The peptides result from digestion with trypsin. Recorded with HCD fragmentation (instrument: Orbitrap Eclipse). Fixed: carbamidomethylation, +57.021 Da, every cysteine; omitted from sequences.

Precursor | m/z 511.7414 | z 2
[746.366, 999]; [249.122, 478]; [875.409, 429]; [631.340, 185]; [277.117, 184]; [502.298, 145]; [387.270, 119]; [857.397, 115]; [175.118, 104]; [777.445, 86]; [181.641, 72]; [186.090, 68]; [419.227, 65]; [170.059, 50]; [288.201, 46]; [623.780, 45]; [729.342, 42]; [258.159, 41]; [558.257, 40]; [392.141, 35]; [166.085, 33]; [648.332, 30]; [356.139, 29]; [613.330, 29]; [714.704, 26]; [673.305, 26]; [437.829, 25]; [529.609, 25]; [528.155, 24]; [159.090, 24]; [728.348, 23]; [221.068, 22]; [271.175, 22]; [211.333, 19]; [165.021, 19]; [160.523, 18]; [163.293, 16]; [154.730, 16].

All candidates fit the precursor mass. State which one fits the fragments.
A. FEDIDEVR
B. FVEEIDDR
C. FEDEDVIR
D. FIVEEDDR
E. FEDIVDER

It's C: FEDEDVIR.

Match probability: 0.99
Fragment annotation: 175.118 y1, 249.122 a2, 271.175 y2-NH3, 277.117 b2, 288.201 y2, 387.270 y3, 392.141 b3, 502.298 y4, 613.330 y5-H2O, 631.340 y5, 728.348 y6-H2O, 729.342 y6-NH3, 746.366 y6, 857.397 y7-H2O, 875.409 y7